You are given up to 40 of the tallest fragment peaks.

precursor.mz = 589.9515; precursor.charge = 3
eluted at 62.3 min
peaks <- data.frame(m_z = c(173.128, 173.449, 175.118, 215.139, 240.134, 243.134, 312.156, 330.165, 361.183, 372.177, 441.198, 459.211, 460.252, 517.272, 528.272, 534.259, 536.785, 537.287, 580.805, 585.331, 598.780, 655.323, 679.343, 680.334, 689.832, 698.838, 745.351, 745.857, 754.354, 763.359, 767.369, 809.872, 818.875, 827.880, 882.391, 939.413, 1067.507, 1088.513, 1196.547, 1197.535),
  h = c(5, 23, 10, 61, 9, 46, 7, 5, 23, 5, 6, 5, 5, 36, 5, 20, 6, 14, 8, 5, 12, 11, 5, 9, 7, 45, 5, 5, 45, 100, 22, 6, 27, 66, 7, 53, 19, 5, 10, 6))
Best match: IEESLEKGDSYGVGER (99%)
Mods: none; Molecular formula: C74H118N20O30; Precursor mass error: +0.2 ppm; Explained intensity: 87%; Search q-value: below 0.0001; Measured neutral mass: 1766.833 Da
What each peak is: 175.118 is y(1), 215.139 is a(2), 243.134 is b(2), 312.156 is int. ESL-H2O, 330.165 is int. ESL, 361.183 is y(3), 372.177 is b(3), 441.198 is b(4)-H2O, 459.211 is b(4), 460.252 is y(4), 517.272 is y(5), 534.259 is y(10)²⁺, 598.780 is y(11)²⁺, 655.323 is y(12)²⁺, 680.334 is y(6), 689.832 is y(13)-H2O²⁺, 698.838 is y(13)²⁺, 754.354 is y(14)-H2O²⁺, 763.359 is y(14)²⁺, 767.369 is y(7), 818.875 is y(15)-H2O²⁺, 827.880 is y(15)²⁺, 882.391 is y(8), 939.413 is y(9), 1067.507 is y(10), 1088.513 is b(10), 1196.547 is y(11)

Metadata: The sample: material: cell lysate; treatment: vehicle (DMSO); time: 4 h. Peptides were generated by digestion with trypsin. MS instrument: Orbitrap Fusion.